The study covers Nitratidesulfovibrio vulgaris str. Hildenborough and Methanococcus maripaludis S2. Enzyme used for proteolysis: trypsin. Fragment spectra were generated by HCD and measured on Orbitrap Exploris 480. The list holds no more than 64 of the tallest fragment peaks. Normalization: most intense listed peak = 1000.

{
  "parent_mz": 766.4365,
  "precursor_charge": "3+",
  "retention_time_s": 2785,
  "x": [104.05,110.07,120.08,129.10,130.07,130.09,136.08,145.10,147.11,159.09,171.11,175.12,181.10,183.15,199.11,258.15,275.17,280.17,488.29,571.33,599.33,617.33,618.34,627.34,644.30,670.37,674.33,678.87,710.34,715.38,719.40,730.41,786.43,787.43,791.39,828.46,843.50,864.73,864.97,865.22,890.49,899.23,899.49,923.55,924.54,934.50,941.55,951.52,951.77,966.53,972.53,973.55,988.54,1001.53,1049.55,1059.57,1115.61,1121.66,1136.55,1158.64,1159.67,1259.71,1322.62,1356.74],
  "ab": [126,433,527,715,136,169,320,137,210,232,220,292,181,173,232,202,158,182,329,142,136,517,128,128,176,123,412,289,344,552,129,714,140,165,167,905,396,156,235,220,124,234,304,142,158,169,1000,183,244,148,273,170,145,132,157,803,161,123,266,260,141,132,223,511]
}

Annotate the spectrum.
y1 at 147.11 | y2 at 275.17 | y4 at 488.29 | y5 at 617.33 | y6 at 730.41 | y7 at 843.50 | y9 at 1059.57 | y10 at 1158.64 | y12 at 1356.74 | y12(2+) at 678.87 | b5 at 571.33 | b7 at 715.38 | b8 at 828.46 | b9 at 941.55 | y1-H2O at 129.10 | y1-NH3 at 130.09 | y2-NH3 at 258.15 | int(GI) at 171.11 | int(PT-H2O) at 181.10 | int(PT) at 199.11 | int(PTVSEI) at 627.34

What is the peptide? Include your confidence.
NKTNISGILPTVSEILENVQK
Estimated probability: 99%

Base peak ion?
Assignment for m/z 941.55: b9, i.e. the first 9 residues (NKTNISGIL), charge 1+.

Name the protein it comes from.
Histidinol dehydrogenase (hisD, P60862, Methanococcus maripaludis), residues 21 to 41.

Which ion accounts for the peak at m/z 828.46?
m/z 828.46 = b8; the first 8 residues (NKTNISGI), charge 1+.

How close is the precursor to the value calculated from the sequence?
Expected m/z 766.4286; deviation +10.4 ppm.